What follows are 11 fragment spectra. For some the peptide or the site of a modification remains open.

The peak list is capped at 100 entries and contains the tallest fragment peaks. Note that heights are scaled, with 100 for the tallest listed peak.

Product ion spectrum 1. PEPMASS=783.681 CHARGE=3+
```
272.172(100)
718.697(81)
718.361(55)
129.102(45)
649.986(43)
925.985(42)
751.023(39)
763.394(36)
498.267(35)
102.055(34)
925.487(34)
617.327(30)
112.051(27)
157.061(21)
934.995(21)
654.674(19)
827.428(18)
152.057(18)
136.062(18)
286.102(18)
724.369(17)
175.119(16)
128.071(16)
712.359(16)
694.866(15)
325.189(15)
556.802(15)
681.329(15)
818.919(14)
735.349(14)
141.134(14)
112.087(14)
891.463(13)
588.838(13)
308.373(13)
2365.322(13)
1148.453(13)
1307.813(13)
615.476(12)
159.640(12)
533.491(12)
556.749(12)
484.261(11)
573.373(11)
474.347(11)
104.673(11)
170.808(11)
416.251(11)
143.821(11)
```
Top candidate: no peptide assigned

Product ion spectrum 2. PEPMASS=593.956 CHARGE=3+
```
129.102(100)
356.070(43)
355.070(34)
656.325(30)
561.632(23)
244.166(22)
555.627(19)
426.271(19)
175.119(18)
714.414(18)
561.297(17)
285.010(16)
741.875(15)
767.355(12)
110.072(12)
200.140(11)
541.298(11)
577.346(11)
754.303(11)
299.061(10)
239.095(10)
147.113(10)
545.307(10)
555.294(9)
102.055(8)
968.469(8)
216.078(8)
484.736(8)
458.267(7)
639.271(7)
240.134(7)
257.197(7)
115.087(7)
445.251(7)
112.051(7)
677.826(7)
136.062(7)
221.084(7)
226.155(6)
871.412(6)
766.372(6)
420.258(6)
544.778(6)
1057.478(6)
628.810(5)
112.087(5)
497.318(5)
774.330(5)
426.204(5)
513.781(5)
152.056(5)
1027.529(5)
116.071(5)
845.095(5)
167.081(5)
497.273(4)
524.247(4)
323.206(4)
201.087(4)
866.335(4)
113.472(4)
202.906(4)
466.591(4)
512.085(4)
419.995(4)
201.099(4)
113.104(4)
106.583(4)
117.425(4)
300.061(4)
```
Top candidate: no reliable match

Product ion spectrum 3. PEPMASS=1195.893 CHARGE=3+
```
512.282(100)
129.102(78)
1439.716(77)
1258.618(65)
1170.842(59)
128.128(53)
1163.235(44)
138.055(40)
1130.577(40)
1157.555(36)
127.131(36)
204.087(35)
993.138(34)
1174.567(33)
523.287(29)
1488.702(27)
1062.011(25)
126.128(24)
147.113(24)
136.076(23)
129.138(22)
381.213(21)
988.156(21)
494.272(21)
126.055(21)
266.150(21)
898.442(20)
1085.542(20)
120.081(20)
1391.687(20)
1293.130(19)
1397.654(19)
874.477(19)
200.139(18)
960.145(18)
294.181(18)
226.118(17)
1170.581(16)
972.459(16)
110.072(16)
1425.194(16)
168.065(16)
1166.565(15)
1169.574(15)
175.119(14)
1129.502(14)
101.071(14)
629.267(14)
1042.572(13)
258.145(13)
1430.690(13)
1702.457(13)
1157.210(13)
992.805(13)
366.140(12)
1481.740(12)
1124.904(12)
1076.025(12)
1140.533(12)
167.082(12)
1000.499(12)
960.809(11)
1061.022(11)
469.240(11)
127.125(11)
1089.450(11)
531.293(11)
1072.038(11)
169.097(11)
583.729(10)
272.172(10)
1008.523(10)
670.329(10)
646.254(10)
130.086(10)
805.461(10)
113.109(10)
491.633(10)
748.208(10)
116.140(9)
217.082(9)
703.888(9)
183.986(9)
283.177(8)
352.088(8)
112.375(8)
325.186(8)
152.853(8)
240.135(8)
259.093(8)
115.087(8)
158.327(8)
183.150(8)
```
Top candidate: not identified

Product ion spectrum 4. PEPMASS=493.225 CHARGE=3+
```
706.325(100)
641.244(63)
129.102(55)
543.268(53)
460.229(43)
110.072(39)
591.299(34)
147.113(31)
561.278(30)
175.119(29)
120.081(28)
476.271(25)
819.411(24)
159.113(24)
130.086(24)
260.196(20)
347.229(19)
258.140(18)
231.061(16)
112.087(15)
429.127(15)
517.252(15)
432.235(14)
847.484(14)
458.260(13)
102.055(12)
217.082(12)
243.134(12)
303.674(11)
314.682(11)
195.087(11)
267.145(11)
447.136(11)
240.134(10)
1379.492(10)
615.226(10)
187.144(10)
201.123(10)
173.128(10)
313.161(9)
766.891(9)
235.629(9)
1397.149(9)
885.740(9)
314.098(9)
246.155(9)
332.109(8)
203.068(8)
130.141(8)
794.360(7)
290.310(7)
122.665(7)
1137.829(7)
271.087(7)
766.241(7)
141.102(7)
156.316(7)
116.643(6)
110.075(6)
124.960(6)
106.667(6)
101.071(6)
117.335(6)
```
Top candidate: SRS(+79.97)FTLDDESLK (possible, 55%); alternatively S(+79.97)RSFTLDDESLK (possible, 45%)
The doubt is over which residue is modified.
Protein match: Proline and serine-rich protein 2 (PROSER2, Q86WR7); Protein positions: 41-52; Taxon: Homo sapiens
Peaks accounted for (best match): 102.055 is immonium E; 112.087 is immonium R-NH3; 120.081 is immonium F; 129.102 is y_1-H2O+; 130.086 is y_1-NH3+; 147.113 is y_1+; 173.128 is SL-CO internal; 201.123 is SL internal; 203.068 is DD-CO internal; 217.082 is ES internal; 231.061 is DD internal; 260.196 is y_2+; 313.161 is b_3-H3PO4+; 314.098 is DES-H2O internal; 332.109 is DES internal; 347.229 is y_3+; 447.136 is DDES internal; 458.260 is y_4-H2O+; 460.229 is b_4-H3PO4+; 476.271 is y_4+; 561.278 is b_5-H3PO4+; 591.299 is y_5+; 641.244 is b_5-H2O+; 706.325 is y_6+; 819.411 is y_7+

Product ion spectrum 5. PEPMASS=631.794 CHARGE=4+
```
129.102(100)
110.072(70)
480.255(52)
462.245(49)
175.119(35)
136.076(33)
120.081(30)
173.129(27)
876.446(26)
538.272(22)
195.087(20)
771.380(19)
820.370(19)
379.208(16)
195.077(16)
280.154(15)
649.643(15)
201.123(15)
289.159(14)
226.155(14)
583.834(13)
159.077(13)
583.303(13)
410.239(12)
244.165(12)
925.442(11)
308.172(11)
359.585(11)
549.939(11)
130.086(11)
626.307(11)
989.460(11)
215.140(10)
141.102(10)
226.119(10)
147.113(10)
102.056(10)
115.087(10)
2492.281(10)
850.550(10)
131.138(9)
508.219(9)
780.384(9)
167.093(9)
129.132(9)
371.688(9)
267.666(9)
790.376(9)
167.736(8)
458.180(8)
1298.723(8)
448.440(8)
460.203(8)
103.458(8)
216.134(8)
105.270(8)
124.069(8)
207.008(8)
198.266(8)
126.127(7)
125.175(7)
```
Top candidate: none found

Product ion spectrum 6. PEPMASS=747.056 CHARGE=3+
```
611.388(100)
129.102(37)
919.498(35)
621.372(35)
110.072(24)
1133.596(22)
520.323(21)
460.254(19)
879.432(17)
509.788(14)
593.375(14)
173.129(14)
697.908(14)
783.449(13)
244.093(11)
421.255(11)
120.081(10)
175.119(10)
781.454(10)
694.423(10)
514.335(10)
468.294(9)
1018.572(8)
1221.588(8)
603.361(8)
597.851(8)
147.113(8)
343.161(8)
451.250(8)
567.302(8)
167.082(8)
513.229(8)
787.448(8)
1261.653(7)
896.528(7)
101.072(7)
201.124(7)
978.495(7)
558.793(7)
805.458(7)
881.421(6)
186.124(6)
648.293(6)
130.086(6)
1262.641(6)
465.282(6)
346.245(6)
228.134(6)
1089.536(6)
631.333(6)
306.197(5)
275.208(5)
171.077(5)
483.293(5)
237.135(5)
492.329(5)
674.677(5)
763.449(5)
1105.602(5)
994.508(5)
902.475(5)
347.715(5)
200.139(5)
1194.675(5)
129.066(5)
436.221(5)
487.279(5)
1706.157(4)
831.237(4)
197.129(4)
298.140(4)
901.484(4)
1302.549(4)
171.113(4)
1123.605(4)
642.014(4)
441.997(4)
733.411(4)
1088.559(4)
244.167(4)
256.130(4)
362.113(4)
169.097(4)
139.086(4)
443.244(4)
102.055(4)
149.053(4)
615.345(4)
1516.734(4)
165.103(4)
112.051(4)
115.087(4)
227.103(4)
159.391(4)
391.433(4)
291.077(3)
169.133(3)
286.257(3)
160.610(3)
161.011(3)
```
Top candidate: LGLHVTPSNVDQVST(+79.97)PPAAKK (confident, 98%)
Modified residues: phosphorylation on T15; Protein match: Bromodomain adjacent to zinc finger domain protein 1A (BAZ1A, Q9NRL2); Protein positions: 1533-1553; Taxon: Homo sapiens
Peaks accounted for: 101.072 is immonium Q; 110.072 is immonium H; 129.102 is y_1-H2O+; 130.086 is y_1-NH3+; 147.113 is y_1+; 169.097 is PA internal; 171.113 is b_2+; 173.129 is VT-CO internal; 200.139 is AK internal; 201.124 is VT internal; 228.134 is QV internal; 237.135 is HV internal; 244.093 is DQ internal; 275.208 is y_2+; 306.197 is y_6++; 343.161 is VDQ internal; 346.245 is y_3+; 347.715 is y_7-H3PO4++; 421.255 is b_4+; 451.250 is b_9-H2O++; 460.254 is b_9++; 465.282 is PPAAK internal; 492.329 is a_5+; 509.788 is b_10++; 513.229 is PSNVD internal; 514.335 is y_5+; 520.323 is b_5+; 558.793 is b_11-NH3++; 567.302 is b_11++; 593.375 is a_6+; 603.361 is b_6-H2O+; 611.388 is y_6+; 621.372 is b_6+; 631.333 is b_12++; 694.423 is y_7-H3PO4+; 781.454 is y_8-H3PO4+; 787.448 is b_8-H2O+; 805.458 is b_8+; 879.432 is y_8+; 901.484 is b_9-H2O+; 902.475 is b_9-NH3+; 919.498 is b_9+; 978.495 is y_9+; 1018.572 is b_10+; 1088.559 is y_10-H2O+; 1089.536 is y_10-NH3+; 1105.602 is a_11+; 1123.605 is y_11-H3PO4+; 1133.596 is b_11+; 1221.588 is y_11+; 1261.653 is b_12+; 1262.641 is b_12+ isotope

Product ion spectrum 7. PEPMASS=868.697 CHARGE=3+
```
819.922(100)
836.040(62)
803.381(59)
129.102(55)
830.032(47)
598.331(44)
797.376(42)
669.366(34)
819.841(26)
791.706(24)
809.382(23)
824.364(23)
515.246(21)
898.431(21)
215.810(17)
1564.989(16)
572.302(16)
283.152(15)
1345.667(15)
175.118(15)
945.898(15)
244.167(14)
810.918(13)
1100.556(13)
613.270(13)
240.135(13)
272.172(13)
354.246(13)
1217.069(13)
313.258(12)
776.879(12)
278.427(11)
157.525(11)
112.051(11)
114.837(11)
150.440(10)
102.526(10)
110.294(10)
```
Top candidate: none found

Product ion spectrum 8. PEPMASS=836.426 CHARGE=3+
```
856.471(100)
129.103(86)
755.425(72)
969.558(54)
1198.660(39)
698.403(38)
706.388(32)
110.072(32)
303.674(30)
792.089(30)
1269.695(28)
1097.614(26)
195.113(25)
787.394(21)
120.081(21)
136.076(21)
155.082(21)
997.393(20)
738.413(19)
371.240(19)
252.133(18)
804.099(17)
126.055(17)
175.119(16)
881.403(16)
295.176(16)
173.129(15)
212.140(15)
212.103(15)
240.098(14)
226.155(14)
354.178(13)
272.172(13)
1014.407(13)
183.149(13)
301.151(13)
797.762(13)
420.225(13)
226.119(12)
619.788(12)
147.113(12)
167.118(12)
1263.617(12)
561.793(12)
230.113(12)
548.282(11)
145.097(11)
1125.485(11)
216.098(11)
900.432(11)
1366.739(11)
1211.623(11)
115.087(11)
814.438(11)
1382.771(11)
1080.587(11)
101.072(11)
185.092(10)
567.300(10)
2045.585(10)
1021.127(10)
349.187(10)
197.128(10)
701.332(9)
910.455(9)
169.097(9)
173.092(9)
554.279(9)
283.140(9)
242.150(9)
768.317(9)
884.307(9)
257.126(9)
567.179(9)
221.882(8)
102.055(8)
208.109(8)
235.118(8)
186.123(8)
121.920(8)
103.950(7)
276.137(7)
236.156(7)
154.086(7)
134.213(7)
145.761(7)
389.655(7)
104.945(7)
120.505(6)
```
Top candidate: KGDS(+79.97)SAEELKLATQLTGPVMPVR (possible, 55%); alternatively KGDSS(+79.97)AEELKLATQLTGPVMPVR (possible, 40%)
The doubt is over which residue is modified.
Protein match: Large ribosomal subunit protein eL13 (RPL13, P26373); Protein positions: 136-158; Taxon: Homo sapiens
Peaks accounted for (best match): 101.072 is immonium Q; 102.055 is immonium E; 169.097 is b_2-NH3+; 175.119 is y_1+; 186.123 is b_2+; 283.140 is b_3-H2O+; 301.151 is b_3+; 371.240 is y_3+; 420.225 is y_8-NH3++; 619.788 is b_11++; 698.403 is y_6+; 755.425 is y_7+; 856.471 is y_8+; 884.307 is b_8+; 969.558 is y_9+; 997.393 is b_9+; 1080.587 is y_10-NH3+; 1097.614 is y_10+; 1125.485 is b_10+; 1198.660 is y_11+; 1211.623 is b_12-H3PO4+; 1269.695 is y_12+; 1382.771 is y_13+

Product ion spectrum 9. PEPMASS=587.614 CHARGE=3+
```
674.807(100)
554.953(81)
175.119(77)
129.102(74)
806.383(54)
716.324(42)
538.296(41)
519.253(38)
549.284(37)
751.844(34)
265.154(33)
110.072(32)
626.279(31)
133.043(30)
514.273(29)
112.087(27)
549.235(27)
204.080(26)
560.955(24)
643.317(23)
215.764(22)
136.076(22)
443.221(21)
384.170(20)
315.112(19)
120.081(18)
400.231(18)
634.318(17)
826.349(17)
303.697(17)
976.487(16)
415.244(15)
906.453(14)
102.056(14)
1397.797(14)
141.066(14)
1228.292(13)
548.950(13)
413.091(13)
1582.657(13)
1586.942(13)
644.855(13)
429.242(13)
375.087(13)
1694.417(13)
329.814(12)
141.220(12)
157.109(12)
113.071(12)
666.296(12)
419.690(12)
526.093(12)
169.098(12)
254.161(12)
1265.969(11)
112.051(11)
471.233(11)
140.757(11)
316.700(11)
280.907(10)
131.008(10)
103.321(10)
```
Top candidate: RRFS(+79.97)GTAVYENPQR (probable, 85%); alternatively RRFSGT(+79.97)AVYENPQR (unlikely, 10%)
The doubt is over which residue is modified.
Modified residues: phosphorylation on S4; Protein match: Zinc finger protein 518A (ZNF518A, Q6AHZ1); Protein positions: 652-665; Taxon: Homo sapiens
Peaks accounted for (best match): 102.056 is immonium E; 112.087 is immonium R-NH3; 120.081 is immonium F; 136.076 is immonium Y; 157.109 is b_2++; 175.119 is y_1+; 265.154 is b_4-H3PO4++; 384.170 is b_6-H2O++; 400.231 is y_3+; 419.690 is b_7-H2O++; 429.242 is b_8-H3PO4++; 514.273 is y_4+; 554.953 is precursor-H3PO4+++; 643.317 is y_5+; 806.383 is y_6+; 976.487 is y_8+

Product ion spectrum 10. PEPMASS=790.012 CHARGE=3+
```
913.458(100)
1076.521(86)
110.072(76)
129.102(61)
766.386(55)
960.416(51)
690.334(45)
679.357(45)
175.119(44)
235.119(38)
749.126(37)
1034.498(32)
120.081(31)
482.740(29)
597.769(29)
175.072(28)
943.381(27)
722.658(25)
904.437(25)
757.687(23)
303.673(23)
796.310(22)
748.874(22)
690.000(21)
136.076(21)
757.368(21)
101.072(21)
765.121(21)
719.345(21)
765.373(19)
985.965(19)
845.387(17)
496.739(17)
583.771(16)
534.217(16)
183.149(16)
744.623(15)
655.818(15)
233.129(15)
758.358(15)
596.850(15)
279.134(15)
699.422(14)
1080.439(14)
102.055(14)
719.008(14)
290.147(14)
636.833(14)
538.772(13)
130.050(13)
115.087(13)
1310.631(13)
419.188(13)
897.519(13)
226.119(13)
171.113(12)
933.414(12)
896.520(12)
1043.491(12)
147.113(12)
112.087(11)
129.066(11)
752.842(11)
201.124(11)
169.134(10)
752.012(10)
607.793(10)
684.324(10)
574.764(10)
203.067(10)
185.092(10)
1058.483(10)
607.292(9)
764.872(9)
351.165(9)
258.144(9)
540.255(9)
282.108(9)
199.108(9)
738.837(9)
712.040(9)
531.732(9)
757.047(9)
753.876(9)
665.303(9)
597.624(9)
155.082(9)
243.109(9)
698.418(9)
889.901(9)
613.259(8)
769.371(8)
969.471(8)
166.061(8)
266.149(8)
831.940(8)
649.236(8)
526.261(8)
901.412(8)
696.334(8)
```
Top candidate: DSPYQSRGS(+79.97)PHYFSPFRPY (likely, 80%); alternatively DSPYQS(+79.97)RGSPHYFSPFRPY (unlikely, 20%)
The doubt is over which residue is modified.
Protein match: Serine/arginine-rich splicing factor 9 (SRSF9, Q13242); Protein positions: 203-221; Taxon: Homo sapiens
Peaks accounted for (best match): 101.072 is immonium Q; 110.072 is immonium H; 112.087 is immonium R-NH3; 120.081 is immonium F; 136.076 is immonium Y; 175.072 is a_2+; 185.092 is SP internal; 203.067 is b_2+; 235.119 is PH internal; 279.134 is y_2+; 282.108 is b_3-H2O+; 597.769 is b_11-H3PO4++; 607.292 is y_9++; 607.793 is y_9++ isotope; 655.818 is y_10++; 679.357 is y_5+; 690.334 is y_11-H3PO4++; 722.658 is y_17+++; 752.842 is b_13-H3PO4++; 766.386 is y_6+; 904.437 is y_15-H3PO4++; 913.458 is y_7+; 960.416 is b_9-H3PO4+; 985.965 is y_16-H3PO4++; 1034.498 is y_17-H3PO4++; 1076.521 is y_8+; 1310.631 is y_10+

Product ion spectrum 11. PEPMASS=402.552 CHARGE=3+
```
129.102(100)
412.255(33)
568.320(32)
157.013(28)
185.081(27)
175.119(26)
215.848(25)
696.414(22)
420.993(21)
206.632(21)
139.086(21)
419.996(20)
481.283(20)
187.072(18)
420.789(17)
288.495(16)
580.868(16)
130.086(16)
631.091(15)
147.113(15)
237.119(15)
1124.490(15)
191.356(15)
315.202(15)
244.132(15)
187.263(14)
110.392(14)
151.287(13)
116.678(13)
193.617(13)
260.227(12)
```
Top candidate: not identified

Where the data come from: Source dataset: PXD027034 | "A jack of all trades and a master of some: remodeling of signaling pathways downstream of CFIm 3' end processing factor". The origin of the sample is Homo sapiens. Run on Q Exactive HF.